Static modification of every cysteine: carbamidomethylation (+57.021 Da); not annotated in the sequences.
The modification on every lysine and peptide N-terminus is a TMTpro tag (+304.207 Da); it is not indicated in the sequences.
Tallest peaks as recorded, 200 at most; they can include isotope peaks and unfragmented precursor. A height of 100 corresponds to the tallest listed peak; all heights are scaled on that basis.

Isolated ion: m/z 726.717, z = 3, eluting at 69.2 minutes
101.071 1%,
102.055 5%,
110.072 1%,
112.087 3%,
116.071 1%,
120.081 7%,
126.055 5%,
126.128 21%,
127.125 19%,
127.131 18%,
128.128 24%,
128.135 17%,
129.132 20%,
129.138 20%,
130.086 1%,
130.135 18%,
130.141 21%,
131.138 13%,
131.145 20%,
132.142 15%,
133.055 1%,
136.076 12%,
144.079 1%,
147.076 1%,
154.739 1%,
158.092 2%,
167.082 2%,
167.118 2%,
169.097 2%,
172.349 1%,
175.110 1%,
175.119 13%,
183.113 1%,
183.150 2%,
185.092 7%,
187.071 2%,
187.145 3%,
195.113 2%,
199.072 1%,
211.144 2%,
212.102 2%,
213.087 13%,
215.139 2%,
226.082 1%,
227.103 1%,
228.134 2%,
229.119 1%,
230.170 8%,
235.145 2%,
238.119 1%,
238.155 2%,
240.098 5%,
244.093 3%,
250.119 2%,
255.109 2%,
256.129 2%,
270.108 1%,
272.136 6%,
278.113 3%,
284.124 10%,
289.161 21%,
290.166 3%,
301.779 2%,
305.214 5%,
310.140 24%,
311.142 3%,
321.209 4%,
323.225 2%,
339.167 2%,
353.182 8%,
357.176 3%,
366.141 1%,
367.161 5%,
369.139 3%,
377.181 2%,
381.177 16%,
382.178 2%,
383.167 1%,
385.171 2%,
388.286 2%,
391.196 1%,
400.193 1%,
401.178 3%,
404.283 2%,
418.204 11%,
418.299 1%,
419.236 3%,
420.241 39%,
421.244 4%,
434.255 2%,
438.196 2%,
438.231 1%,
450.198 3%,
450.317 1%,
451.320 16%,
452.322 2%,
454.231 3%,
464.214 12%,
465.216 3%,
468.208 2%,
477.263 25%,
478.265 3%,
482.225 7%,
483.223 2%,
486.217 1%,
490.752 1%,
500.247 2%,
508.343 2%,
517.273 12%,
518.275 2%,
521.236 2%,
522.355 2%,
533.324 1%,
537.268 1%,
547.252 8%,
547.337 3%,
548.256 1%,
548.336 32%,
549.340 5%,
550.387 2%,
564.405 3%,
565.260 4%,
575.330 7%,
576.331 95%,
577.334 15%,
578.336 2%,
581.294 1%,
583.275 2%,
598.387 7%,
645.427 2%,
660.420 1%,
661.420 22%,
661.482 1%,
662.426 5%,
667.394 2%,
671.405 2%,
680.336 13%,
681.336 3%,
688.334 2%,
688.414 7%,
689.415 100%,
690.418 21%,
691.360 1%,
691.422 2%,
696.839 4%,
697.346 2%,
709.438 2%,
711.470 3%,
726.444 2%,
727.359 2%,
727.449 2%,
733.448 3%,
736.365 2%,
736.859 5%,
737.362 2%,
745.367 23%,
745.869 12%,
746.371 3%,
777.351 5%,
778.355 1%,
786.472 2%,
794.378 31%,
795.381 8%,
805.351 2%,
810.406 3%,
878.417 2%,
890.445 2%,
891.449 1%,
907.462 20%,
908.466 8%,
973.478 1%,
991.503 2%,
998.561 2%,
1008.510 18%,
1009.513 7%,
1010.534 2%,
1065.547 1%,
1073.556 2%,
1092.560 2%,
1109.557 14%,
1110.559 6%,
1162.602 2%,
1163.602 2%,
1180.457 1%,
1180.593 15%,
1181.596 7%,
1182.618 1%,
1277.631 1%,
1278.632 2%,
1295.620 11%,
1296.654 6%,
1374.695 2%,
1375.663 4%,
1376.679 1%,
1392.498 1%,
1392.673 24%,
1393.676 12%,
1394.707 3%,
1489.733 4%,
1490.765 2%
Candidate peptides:
1) N(deam)GVIPPDATTLNYVENR, 0.99
Modified residues: deamidation on N1
Monoisotopic mass: 2177.1289 Da
Bonds covered: 16 of 16
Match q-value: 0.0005
Observed mass: 2177.129 Da
Stretches of unproven order: none
Ion assignments: b4 = 689.415, b3 = 576.331, b1 = 420.241, a3 = 548.336, y6 = 794.378, b2 = 477.263, y12 = 1392.673, internal PPD = 310.140, reporter = 128.128, y13^2 = 745.367, a4 = 661.420, reporter = 126.128, y2 = 289.161, reporter = 130.141, b4+i = 690.418, y7 = 907.462, reporter = 129.138, reporter = 131.145, reporter = 129.132, reporter = 127.125, reporter = 127.131, reporter = 130.135, y8 = 1008.510, reporter = 128.135, internal PPDA = 381.177, reporter = 132.142, b3+i = 577.334, y10 = 1180.593, y9 = 1109.557, internal PD = 213.087, y5 = 680.336, y1 = 175.119, reporter = 131.138, y13^2+i = 745.869, imm Y = 136.076, y12+i = 1393.676, y4 = 517.273, y11 = 1295.620, y3 = 418.204, internal PDA = 284.124, y6+i = 795.381, y7+i = 908.466, y8+i = 1009.513, internal PD-CO = 185.092, y10+i = 1181.596, internal PPDAT = 482.225, y2-NH3 = 272.136, y9+i = 1110.559, y6-NH3 = 777.351, whole tag = 305.214, y13-NH3^2 = 736.859, a4+i = 662.426, a3+i = 549.340, imm E = 102.055, b1+i = 421.244, y12^2 = 696.839, y13 = 1489.733, internal TL-CO = 187.145, y5+i = 681.336, y7^2 = 454.231, y13^2+2i = 746.371, y3-NH3 = 401.178, b2+i = 478.265, y2+i = 290.166, internal NY = 278.113, internal EN = 244.093, imm R-NH3 = 112.087, internal PPD+i = 311.142, internal TL = 215.139, y13-H2O^2 = 736.365, internal PDAT = 385.171, internal PP = 195.113, internal PPDA+i = 382.178, y1-NH3 = 158.092, b4+2i = 691.422, internal LN = 228.134, y13-NH3^2+i = 737.362, internal DA = 187.071, y12-NH3^2 = 688.334, y12^2+i = 697.346, internal NYV = 377.181, y7-NH3 = 890.445, b4-H2O = 671.405, b3+2i = 578.336, internal PPDATT = 583.275, internal IP-CO = 183.150, internal PP-CO = 167.118, y4+i = 518.275, internal NY-CO = 250.119, internal IP = 211.144, y4-NH3 = 500.247, b5 = 786.472, internal VE = 229.119, internal LNY = 391.196, internal PDATT = 486.217, y3-H2O = 400.193, y7-NH3+i = 891.449, y6-NH3+i = 778.355, internal EN-H2O = 226.082

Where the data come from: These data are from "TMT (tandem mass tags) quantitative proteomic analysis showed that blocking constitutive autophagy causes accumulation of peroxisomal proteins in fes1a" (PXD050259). Organism of origin: Arabidopsis thaliana. Sample details: material: seedlings; medium: MS solid medium. Digestion: trypsin. Instrument: Q Exactive HF, HCD.